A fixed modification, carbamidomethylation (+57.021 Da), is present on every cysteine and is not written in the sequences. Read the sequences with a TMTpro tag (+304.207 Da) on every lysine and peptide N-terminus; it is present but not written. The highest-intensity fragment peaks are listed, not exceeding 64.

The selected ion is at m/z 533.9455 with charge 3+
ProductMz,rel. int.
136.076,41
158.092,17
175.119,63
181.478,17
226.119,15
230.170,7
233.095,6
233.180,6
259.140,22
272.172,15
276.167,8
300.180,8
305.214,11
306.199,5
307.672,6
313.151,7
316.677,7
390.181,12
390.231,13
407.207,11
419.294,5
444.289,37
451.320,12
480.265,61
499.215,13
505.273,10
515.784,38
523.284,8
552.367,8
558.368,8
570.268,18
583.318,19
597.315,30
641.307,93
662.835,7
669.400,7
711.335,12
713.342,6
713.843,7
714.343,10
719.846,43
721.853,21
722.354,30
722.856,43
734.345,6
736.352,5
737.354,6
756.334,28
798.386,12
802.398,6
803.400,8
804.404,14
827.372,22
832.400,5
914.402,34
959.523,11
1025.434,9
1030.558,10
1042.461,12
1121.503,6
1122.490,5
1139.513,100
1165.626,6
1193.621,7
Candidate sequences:
* RPQSADAYMTR | confident, 99%
PTMs: only the fixed ones
Precursor error: -0.8 ppm
Explained intensity: 64%
Observed mass: 1598.815 Da
Order not fixed by the main ion series: none
Assigned peaks: y10 at 1139.513 | y5 at 641.307 | y1 at 175.119 | b6 2+ at 480.265 | imm. Y at 136.076 | b7 2+ at 515.784 | y8 at 914.402 | b8 2+ at 597.315 | y6 at 756.334 | y7 at 827.372 | y2-NH3 at 259.140 | y4 at 570.268 | y1-NH3 at 158.092 | internal PQ at 226.119 | internal PQSAD at 499.215 | y9 at 1042.461 | y3-NH3 at 390.181 | intact tag at 305.214 | b6 at 959.523 | y3 at 407.207 | b7 at 1030.558 | y9-NH3 at 1025.434 | y2 at 276.167 | b2 at 558.368 | b3-NH3 at 669.400 | b8 at 1193.621 | b9 2+ at 662.835 | internal PQS at 313.151 | internal MT at 233.095 | a8 at 1165.626 | y10-H2O at 1121.503 | y10-NH3 at 1122.490

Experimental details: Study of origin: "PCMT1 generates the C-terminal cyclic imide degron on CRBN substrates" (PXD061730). The study covers Homo sapiens and Mus musculus. Sample details: run type: fraction series; material: hippocampus; tmt channels: wild type and Crbn knockout mice (4 each); fraction: 4. Peptides were generated by digestion with trypsin. MS2 spectra: HCD, acquired on Orbitrap Eclipse.